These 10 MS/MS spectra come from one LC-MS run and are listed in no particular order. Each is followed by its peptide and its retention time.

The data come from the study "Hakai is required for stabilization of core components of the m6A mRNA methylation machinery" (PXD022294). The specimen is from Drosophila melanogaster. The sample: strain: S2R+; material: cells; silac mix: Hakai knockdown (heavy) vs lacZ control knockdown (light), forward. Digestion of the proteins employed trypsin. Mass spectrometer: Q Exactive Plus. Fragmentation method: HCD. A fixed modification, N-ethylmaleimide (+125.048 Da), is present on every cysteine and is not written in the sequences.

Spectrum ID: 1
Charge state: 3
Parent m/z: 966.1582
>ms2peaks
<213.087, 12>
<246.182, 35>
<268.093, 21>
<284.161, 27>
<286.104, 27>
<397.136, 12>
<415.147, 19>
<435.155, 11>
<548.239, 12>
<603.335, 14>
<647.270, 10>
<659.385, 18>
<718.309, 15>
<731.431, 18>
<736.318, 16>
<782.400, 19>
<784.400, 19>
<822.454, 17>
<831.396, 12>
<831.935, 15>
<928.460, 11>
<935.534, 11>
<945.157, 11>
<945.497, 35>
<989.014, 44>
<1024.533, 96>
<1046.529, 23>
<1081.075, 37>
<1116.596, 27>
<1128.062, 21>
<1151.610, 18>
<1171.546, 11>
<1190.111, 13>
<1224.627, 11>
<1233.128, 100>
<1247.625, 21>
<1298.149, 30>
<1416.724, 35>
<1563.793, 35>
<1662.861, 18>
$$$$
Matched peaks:
mz,ion
246.182,y2 +VK
603.335,y5 +LED
731.431,y6 +K
1416.724,y13
1563.793,y14 +F
782.400,y14++
1662.861,y15 +V
831.935,y15++
945.497,y18++ +GGI
989.014,y19++ +S
1024.533,y20++ +A
1081.075,y21++ +I
1116.596,y22++ +A
1190.111,y23++ +M[Oxidation]
1247.625,y24++ +D
1298.149,y25++ +T
736.318,b7
284.161,b3-H2O
647.270,b6-H2O
718.309,b7-H2O
831.396,b8-H2O
435.155,int TDM[Oxidation]A
Ranked matches: {"STLTDM[Oxidation]AIASGGIVFGDDADLVKLEDVK": 0.99}
tR = 150.0 min

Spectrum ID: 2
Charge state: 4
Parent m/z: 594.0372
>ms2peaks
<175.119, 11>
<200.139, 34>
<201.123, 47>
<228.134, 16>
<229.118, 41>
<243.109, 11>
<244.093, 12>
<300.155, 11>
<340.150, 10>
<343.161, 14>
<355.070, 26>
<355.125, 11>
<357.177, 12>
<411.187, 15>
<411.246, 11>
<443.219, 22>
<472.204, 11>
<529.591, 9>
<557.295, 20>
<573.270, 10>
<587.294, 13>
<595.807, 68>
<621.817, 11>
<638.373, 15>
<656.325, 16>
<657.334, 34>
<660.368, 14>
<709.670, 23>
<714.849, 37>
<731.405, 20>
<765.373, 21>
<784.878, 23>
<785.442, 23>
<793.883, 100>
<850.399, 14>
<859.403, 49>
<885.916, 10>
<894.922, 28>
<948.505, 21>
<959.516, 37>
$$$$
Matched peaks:
mz,ion
175.119,y1 +R
443.219,y3 +HM
557.295,y9++
621.817,y10++ +E
657.334,y11++ +A
714.849,y12++ +D
765.373,y13++ +T
793.883,y14++ +G
529.591,y14+++
859.403,y15++ +M
573.270,y15+++
894.922,y16++ +A
229.118,b2 +VE
357.177,b3 +Q
472.204,b4 +D
656.325,b6 +LA
784.878,y14-H2O++
850.399,y15-H2O++
885.916,y16-H2O++
340.150,b3-NH3
201.123,a2
244.093,int QD
300.155,int DLA
Ranked matches: {"VEQDLAMGTDAEGEKIKDHMR": 0.99}
Apparently also in the isolation window: NIDLAASVQQK [z=2] - b2 228.134, b3 343.161, y6 660.368, y7 731.405, y9 959.516
tR = 63.1 min

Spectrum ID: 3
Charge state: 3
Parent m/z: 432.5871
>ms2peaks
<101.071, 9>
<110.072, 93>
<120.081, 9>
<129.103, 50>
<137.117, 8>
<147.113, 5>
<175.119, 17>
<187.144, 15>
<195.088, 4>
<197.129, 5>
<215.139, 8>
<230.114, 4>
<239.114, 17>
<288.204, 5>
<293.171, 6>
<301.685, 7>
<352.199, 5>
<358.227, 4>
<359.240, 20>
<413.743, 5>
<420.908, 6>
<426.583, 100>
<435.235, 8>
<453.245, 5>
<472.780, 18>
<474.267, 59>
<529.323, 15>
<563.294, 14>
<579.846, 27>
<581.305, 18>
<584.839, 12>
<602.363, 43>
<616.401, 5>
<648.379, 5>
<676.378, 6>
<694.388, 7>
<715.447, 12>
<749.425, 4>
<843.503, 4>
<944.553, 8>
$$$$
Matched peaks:
mz,ion
175.119,y1 +R
288.204,y2 +I
359.240,y3 +A
474.267,y4 +D
602.363,y5 +K
301.685,y5++
715.447,y6 +I
358.227,y6++
843.503,y7 +Q
944.553,y8 +T
472.780,y8++
529.323,y9++ +I
579.846,y10++ +T
239.114,b2 +HT
352.199,b3 +I
453.245,b4 +T
581.305,b5 +Q
694.388,b6 +I
293.171,y5-NH3++
413.743,y7-NH3++
435.235,b4-H2O
563.294,b5-H2O
676.378,b6-H2O
426.583,p-H2O+++
648.379,p++
187.144,int TI-CO
197.129,int TI-H2O
215.139,int TI
230.114,int TQ
101.071,Q immonium
110.072,H immonium
Ranked matches: {"HTITQIKDAIR": 0.99}
tR = 42.1 min

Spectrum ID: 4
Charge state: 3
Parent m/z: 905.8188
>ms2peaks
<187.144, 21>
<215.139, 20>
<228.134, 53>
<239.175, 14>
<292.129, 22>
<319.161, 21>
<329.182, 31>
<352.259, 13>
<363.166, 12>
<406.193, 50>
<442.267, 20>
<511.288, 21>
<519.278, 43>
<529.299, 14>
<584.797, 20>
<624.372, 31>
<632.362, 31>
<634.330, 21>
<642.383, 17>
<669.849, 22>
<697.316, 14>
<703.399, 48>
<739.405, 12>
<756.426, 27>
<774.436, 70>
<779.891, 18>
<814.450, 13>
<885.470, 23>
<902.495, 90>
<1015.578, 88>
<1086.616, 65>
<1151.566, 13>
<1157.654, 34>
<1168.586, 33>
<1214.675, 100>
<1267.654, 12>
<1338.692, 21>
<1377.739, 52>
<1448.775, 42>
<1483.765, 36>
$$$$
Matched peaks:
mz,ion
319.161,y3 +GDK
406.193,y4 +S
519.278,y5 +L
632.362,y6 +I
703.399,y7 +A
774.436,y8 +A
902.495,y9 +Q
1015.578,y10 +I
1086.616,y11 +A
1157.654,y12 +A
1214.675,y13 +G
1377.739,y14 +Y
1448.775,y15 +A
215.139,b2 +TL
329.182,b3 +N
442.267,b4 +L
529.299,b5 +S
642.383,b6 +I
756.426,b7 +N
1168.586,b11
1267.654,b12 +V
1338.692,b13 +A
885.470,y9-NH3
511.288,b5-H2O
624.372,b6-H2O
739.405,b7-NH3
1151.566,b11-NH3
187.144,a2
228.134,int LN
292.129,int AYG
363.166,int AYGA
Ranked matches: {"TLNLSINPDEAVAYGAAIQAAILSGDK": 0.90}
tR = 154.2 min

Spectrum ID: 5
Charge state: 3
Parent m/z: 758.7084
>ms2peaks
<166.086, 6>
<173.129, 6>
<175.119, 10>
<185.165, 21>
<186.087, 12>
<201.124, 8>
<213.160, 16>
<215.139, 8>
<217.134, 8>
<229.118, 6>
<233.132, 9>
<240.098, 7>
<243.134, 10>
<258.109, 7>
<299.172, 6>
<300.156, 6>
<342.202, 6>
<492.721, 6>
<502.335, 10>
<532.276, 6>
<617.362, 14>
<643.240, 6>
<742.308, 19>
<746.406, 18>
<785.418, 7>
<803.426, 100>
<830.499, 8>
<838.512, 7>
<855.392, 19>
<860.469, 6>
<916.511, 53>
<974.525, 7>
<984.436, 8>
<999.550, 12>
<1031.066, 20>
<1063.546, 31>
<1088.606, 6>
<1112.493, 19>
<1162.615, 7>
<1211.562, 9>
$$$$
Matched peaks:
mz,ion
175.119,y1 +R
502.335,y4 +TLL
617.362,y5 +D
746.406,y6 +E
803.426,y7 +G
916.511,y8 +I
1063.546,y9 +M[Oxidation]
532.276,y9++
1162.615,y10 +V
300.156,b3 +LGE
643.240,b5 +CD
742.308,b6 +V
855.392,b7 +I
984.436,b8 +E
1112.493,b9 +Q
1211.562,b10 +V
785.418,y7-H2O
999.550,y9-CH4SO
185.165,int VI-CO
213.160,int VI
215.139,int TL
240.098,int EQ-H2O
243.134,int IE
258.109,int EQ
342.202,int VIE
Ranked matches: {"LGECDVIEQVM[Oxidation]IGEDTLLR": 0.99}
tR = 152.4 min

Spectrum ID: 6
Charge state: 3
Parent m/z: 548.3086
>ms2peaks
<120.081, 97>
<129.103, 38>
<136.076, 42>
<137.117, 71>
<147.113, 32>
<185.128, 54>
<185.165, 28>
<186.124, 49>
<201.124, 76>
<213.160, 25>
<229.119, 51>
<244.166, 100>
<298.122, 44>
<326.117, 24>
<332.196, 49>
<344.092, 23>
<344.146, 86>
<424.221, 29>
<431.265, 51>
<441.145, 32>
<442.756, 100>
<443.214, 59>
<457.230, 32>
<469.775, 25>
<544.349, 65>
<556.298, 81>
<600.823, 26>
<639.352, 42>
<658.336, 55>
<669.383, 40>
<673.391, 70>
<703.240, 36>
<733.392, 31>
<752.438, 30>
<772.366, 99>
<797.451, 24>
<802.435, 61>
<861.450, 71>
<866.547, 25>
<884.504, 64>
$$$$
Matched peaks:
mz,ion
147.113,y1 +K
244.166,y2 +P
733.392,y6
861.450,y8 +GA
229.119,b2 +ID
344.146,b3 +D
457.230,b4 +I
556.298,b5 +V
669.383,b6 +L
129.103,y1-H2O
797.451,y8-CH4SO
201.124,a2
443.214,int DDIV
Ranked matches: {"IDDIVLLGATM[Oxidation]QIPK": 0.99}
tR = 124.9 min

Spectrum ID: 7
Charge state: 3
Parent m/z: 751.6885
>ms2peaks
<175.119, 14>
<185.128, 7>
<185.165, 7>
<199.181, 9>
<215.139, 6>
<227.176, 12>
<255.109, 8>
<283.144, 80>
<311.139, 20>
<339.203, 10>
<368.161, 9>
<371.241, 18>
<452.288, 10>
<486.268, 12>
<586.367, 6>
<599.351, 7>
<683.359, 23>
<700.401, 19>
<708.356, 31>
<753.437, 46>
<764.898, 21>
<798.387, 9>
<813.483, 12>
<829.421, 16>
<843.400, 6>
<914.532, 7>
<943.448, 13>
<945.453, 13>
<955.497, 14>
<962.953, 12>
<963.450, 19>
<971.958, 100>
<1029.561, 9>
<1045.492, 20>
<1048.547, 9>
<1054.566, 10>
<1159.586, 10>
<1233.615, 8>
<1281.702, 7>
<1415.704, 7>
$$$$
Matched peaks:
mz,ion
175.119,y1 +R
683.359,y5
798.387,y6 +D
945.453,y7 +F
1159.586,y9 +TL
1415.704,y12 +GAQ
708.356,y12++
764.898,y13++ +L
829.421,y14++ +E
943.448,y15++ +C
971.958,y16++ +G
1045.492,y17++ +F
311.139,b2 +YF
368.161,b3 +G
962.953,y16-H2O++
963.450,y16-NH3++
283.144,a2
215.139,int TL
Ranked matches: {"YFGCELGAQTLFDHKNER": 0.99}
tR = 108.8 min

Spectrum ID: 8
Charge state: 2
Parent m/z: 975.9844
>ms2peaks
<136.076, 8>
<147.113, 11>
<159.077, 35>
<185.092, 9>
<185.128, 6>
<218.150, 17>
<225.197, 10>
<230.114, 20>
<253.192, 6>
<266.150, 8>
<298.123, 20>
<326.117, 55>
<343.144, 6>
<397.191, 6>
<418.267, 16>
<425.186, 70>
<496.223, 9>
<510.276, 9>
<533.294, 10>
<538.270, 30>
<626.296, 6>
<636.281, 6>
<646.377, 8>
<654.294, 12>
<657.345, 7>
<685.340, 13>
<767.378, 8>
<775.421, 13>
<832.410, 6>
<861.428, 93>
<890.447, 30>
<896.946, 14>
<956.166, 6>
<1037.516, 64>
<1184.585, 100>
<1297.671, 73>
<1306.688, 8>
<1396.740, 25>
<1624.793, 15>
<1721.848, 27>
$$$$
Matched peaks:
mz,ion
147.113,y1 +K
218.150,y2 +A
418.267,y4 +SI
533.294,y5 +D
646.377,y6 +L
775.421,y7 +E
890.447,y8 +D
1037.516,y9 +F
1184.585,y10 +F
1297.671,y11 +L
1396.740,y12 +V
1624.793,y13 +C
1721.848,y14 +P
861.428,y14++
896.946,y15++ +A
159.077,b2 +SA
230.114,b3 +A
654.294,b6 +PCV
767.378,b7 +L
636.281,b6-H2O
626.296,a6
185.128,int IA
298.123,int PC-CO
326.117,int PC
425.186,int PCV
496.223,int APCV
538.270,int PCVL
685.340,int PCVLF
832.410,int PCVLFF
Ranked matches: {"SAAPCVLFFDELDSIAK": 0.99}
tR = 154.9 min

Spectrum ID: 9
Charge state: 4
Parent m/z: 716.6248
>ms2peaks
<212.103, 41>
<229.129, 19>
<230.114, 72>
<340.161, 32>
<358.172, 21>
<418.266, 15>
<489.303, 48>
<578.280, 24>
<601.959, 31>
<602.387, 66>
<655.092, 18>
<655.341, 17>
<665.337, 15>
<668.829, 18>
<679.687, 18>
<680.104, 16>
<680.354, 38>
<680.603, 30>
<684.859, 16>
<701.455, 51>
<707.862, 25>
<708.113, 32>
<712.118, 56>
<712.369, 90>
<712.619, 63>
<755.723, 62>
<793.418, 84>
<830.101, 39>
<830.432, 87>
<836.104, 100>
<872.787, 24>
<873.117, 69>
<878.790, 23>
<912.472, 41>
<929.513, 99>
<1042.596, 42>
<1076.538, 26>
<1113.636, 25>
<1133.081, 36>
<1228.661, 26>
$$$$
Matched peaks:
mz,ion
418.266,y4
489.303,y5 +A
602.387,y6 +L
701.455,y7 +V
929.513,y8 +C
1042.596,y9 +L
1113.636,y10 +A
1228.661,y11 +D
679.687,y18+++
1076.538,y19++ +D
1133.081,y20++ +L
755.723,y20+++
793.418,y21+++ +I
836.104,y22+++ +Q
878.790,y23+++ +Q
912.472,y24+++ +T
230.114,b3 +GAT
358.172,b4 +Q
212.103,b3-H2O
340.161,b4-H2O
712.118,p-H2O++++
712.369,p-NH3++++
712.619,p-NH3++++ isotope
Ranked matches: {"GATQQILDEADRSLHDALCVLAATVK": 0.99}
tR = 154.7 min

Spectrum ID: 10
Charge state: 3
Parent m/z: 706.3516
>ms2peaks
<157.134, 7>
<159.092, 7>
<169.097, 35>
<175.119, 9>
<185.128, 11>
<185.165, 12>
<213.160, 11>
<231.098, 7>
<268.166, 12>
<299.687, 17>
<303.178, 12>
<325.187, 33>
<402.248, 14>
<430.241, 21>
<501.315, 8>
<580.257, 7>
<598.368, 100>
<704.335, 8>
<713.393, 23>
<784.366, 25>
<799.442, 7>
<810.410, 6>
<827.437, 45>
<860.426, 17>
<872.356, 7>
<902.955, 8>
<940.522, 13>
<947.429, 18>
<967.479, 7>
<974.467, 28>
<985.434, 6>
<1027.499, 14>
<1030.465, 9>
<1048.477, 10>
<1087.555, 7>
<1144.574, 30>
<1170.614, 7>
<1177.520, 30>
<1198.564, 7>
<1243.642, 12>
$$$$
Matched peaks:
mz,ion
175.119,y1 +R
303.178,y2 +Q
402.248,y3 +V
501.315,y4 +V
598.368,y5 +P
299.687,y5++
713.393,y6 +D
827.437,y7 +N
940.522,y8 +L
1170.614,y10 +TE
784.366,b6
947.429,b7 +Y
1048.477,b8 +T
1177.520,b9 +E
810.410,y7-NH3
1030.465,b8-H2O
580.257,b9-H2O++
231.098,int TE
Ranked matches: {"KEICNAYTELNDPVVQR": 0.99}
tR = 88.7 min